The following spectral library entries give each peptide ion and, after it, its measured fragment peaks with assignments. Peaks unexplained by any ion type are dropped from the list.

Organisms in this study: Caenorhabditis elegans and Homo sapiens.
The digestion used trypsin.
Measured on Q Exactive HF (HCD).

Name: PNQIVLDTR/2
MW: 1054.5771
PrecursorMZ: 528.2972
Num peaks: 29
74.061 52 immonium T
84.045 81 immonium Q-17
86.097 516 immonium L/I
87.056 48 immonium N
88.040 31 immonium D
101.071 79 immonium Q
112.087 33 immonium R-17
158.092 33 y1-17
175.119 159 y1
184.108 98 a2
195.076 57 b2-17
212.103 442 b2
242.150 31 internal QI
243.110 95 internal NQ
259.140 41 y2-17
276.167 999 y2
312.168 52 a3
323.135 78 b3-17
340.162 329 b3
356.192 33 internal NQI
391.196 188 y3
436.224 60 b4-17
453.247 53 b4
504.280 163 y4
603.347 345 y5
716.431 209 y6
827.465 45 y7-17
844.491 149 y7
958.534 166 y8
Confidence: 99%

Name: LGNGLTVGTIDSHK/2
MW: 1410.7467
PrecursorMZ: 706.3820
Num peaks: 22
110.072 436 immonium H
129.102 455 y1-18
130.087 194 y1-17
143.118 127 a2
147.113 599 y1
171.113 219 b2
229.094 185 internal GNG
284.172 301 y2
285.155 236 b3
314.182 147 a4
324.165 100 b4-18
325.151 326 b4-17
342.177 284 b4
371.202 357 y3
486.232 270 y4
599.316 147 y5
739.368 136 y7-18
757.387 999 y7
856.457 527 y8
939.492 148 y9-18
957.503 903 y9
1127.606 134 y11
Confidence: 99%

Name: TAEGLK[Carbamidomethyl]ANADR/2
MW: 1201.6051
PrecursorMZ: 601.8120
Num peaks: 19
84.045 135 immonium E-18
86.097 999 immonium L/I
102.056 297 immonium E
145.097 688 a2
158.093 139 y1-17
173.092 773 b2
175.119 885 y1
359.157 161 b4
366.196 141 y6^2
370.246 194 internal LK[Carbamidomethyl]A
451.248 392 y8^2
475.226 178 y4
506.759 219 y9-18^2
515.768 274 y9^2
546.264 548 y5
551.288 168 y10^2
731.381 461 y6
901.489 403 y8
1030.530 249 y9
Confidence: 90%